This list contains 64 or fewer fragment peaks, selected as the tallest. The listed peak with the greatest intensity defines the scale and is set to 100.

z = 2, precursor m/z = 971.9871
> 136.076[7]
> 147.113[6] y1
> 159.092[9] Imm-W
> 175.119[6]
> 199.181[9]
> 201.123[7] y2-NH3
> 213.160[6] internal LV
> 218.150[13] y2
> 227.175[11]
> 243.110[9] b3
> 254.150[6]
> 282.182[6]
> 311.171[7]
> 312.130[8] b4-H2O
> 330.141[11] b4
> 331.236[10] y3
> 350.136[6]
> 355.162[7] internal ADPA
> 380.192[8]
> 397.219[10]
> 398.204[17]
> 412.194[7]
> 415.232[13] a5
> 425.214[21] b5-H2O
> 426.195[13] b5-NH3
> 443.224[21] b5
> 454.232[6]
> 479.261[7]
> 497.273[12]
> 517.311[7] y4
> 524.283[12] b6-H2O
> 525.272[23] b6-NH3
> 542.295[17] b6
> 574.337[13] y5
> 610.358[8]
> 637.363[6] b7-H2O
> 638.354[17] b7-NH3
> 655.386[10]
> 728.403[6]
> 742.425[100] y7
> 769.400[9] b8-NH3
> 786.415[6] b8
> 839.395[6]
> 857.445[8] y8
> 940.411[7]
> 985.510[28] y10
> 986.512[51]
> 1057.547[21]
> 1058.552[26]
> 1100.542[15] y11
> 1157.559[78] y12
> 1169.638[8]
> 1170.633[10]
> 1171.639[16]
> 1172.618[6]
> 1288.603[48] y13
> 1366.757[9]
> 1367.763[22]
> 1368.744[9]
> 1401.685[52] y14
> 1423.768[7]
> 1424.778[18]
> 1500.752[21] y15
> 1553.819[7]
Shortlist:
- AGNSLVLMGDGADPAGWIAK: 0.99
PTMs: none; Mass error: -1.1 ppm; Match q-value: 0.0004; Precursor neutral mass: 1941.960 Da; Residues whose order the peaks leave open: A1-N3, G11-A12, P14-A15

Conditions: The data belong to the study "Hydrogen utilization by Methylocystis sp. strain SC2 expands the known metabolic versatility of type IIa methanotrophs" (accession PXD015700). The sample comes from Methylocystis hydrogenophila. Sample conditions: strain: SC2; material: cells. The digesting enzyme was trypsin. Acquisition instrument: Q Exactive.